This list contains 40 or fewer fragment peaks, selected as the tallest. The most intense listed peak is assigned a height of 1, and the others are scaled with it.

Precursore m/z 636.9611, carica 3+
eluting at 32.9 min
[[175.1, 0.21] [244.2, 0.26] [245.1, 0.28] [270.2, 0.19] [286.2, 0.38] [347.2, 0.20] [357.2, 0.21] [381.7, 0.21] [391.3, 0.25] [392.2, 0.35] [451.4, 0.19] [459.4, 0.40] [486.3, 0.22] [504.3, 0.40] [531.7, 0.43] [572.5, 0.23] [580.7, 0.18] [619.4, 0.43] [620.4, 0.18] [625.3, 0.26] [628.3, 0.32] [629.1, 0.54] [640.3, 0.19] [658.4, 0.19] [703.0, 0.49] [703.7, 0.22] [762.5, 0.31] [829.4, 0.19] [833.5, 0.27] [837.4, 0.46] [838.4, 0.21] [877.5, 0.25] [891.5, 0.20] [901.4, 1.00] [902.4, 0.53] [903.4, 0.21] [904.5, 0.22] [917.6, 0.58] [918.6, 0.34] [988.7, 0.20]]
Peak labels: 244.2 y2-H2O; 245.1 b2; 381.7 y9^3; 392.2 b3; 451.4 y7^2; 629.1 y10^2; 640.3 y5-NH3; 703.0 y11^2; 877.5 b7-H2O; 901.4 y7; 902.4 y7 M+1
Peptide candidates:
1) EDFIFDKIPM(ox)EEHDK [probable, 90%]
Modified residues: oxidation on M10
Monoisotopic mass: 1907.8611 Da
Error: +0.2 ppm
Intensity explained: 35%
Measured neutral mass: 1907.861 Da

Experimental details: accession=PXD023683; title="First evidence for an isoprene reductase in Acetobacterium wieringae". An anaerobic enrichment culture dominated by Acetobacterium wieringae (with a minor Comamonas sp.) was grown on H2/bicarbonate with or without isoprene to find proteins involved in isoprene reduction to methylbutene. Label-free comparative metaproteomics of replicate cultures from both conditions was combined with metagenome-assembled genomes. Peptides were produced with trypsin as the protease. Instrument = Orbitrap Fusion Lumos; fragmentation = HCD. Fragments were measured at unit resolution, so match them within 0.5 m/z.